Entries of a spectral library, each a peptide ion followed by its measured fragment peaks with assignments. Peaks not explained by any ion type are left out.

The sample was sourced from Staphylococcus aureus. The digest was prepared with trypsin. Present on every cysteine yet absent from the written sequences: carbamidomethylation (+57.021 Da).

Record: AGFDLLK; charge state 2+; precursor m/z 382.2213
84.0814 10 <imm. K-NH3>, 86.0970 100 <imm. L/I>, 88.0400 2 <imm. D>, 101.0713 9 <a2>, 120.0809 7 <imm. F>, 129.1024 18 <y1-H2O>
130.0867 4 <y1-NH3>, 147.1129 8 <y1>, 201.1236 7 <DL-CO internal>, 229.1185 4 <DL internal>, 235.1085 4 <FD-CO internal>, 260.1970 11 <y2>
263.1030 3 <FD internal>, 276.1341 7 <b3>, 391.1610 10 <b4>
Certainty: 0.95

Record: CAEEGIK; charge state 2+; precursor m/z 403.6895
84.0453 21 <imm. E-H2O>, 84.0816 43 <imm. K-NH3>, 86.0970 52 <imm. L/I>, 102.0556 30 <imm. E>, 129.1028 99 <y1-H2O>, 130.0865 37 <y1-NH3>
133.0432 72 <a1>, 147.1131 84 <y1>, 204.0808 100 <a2>, 232.0757 28 <b2>, 316.1133 15 <EEG internal>, 317.2198 40 <y3>
394.6858 29 <prec-H2O^2>, 428.2526 18 <y4-H2O>, 446.2598 22 <y4>, 557.2965 22 <y5-H2O>, 575.3016 55 <y5>, 646.3419 37 <y6>
Certainty: 0.99

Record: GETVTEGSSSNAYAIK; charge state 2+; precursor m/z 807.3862
129.1023 14 <y1-H2O>, 130.0868 7 <y1-NH3>, 136.0762 5 <imm. Y>, 147.1133 15 <y1>, 159.0767 11 <a2>, 173.1288 20 <TV-CO internal>
183.1129 4 <TV-H2O internal>, 187.0713 31 <b2>, 201.1234 19 <TV internal>, 203.1025 6 <ET-CO internal>, 213.0873 5 <ET-H2O internal>, 231.0978 10 <ET internal>
260.1970 11 <y2>, 270.1086 63 <b3-H2O>, 284.1605 8 <TVT-H2O internal>, 288.1192 71 <b3>, 302.1717 8 <TVT internal>, 331.2331 14 <y3>
359.1921 8 <a4>, 369.1772 26 <b4-H2O>, 387.1877 11 <b4>, 470.2242 12 <b5-H2O>, 494.2962 18 <y4>, 565.3323 6 <y5>
599.2689 10 <b6-H2O>, 679.3757 7 <y6>, 766.4082 17 <y7>, 853.4435 19 <y8>, 940.4698 24 <y9>, 997.4957 100 <y10>
1108.5277 6 <y11-H2O>, 1109.5292 7 <y11-H2O iso1>, 1126.5378 45 <y11>, 1209.5776 8 <y12-H2O>, 1227.5873 95 <y12>, 1326.6631 10 <y13>
Certainty: 0.99